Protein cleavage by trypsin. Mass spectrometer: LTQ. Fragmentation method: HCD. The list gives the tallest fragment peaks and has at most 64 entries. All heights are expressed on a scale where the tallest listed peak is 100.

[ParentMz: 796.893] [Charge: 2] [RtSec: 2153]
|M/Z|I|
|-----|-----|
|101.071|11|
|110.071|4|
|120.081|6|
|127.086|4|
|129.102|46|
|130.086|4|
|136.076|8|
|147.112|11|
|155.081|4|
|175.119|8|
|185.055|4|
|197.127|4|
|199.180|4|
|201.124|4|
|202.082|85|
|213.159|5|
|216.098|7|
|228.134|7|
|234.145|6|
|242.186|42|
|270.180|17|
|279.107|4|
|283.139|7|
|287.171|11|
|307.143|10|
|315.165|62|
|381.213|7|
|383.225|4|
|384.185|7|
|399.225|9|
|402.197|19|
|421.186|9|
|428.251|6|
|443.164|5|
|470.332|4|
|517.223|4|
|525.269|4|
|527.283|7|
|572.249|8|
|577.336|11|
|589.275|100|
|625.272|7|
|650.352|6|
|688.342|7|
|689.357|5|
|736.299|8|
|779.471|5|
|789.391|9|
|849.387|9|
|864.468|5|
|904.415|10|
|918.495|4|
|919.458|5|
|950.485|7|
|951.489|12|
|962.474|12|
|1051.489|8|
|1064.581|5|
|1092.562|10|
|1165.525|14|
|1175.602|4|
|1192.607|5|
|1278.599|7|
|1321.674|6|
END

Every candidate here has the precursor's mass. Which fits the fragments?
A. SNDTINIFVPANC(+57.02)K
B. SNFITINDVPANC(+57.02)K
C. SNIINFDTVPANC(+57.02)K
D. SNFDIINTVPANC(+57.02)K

Pick C, SNIINFDTVPANC(+57.02)K. How many b and y ions does each candidate match? 7 for A, 7 for B, 13 for C and 7 for D.

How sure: secure
Peaks accounted for:
y1 147.112
y2 307.143
y3 421.186
y5 589.275
y6 688.342
y7 789.391
y8 904.415
y9 1051.489
y10 1165.525
b2 202.082
b3 315.165
b4 428.251
b6 689.357
y1-H2O 129.102
y1-NH3 130.086
y5-NH3 572.249
b2-NH3 185.055
b5-NH3 525.269
a3 287.171
internal VP 197.127
internal TV 201.124
internal NI 228.134
internal PAN 283.139
immonium F 120.081